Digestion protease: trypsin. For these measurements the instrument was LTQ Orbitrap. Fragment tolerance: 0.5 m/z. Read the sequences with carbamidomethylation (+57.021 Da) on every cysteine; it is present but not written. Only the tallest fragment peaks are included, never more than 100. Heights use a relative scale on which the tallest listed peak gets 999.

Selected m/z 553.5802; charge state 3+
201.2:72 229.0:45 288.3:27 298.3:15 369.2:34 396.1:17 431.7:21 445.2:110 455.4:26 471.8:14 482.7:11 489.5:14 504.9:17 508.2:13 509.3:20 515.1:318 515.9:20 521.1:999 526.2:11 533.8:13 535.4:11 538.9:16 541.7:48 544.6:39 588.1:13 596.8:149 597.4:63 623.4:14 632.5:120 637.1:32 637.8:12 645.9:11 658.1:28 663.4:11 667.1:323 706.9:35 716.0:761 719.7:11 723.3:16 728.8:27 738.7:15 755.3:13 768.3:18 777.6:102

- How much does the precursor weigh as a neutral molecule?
  1657.719 Da, found by subtracting 1.00728 from the m/z and multiplying the difference by 3.

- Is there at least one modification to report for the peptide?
  Yes, namely phosphorylation on S3.

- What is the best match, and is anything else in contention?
    DLS(+79.97)ASQDSTKEELR	fairly high

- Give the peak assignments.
  521.1 (prec-H3PO4^3+), 716.0 (y12^2+), 667.1 (y12-H3PO4^2+), 596.8 (y10^2+), 632.5 (y11^2+), 445.2 (y12-H3PO4^3+), 201.2 (a2), 229.0 (b2), 706.9 (y12-H2O^2+), 637.1 (b12-H3PO4^2+), 288.3 (y2), 431.7 (y7^2+)

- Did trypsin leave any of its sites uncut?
  After K10; 1 in total.

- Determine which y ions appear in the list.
  y2, y7, y10, y11 and y12.

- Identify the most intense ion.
  The signal at m/z 521.1 is annotated prec-H3PO4^3+: the whole peptide after loss of phosphoric acid.

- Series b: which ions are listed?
  b2.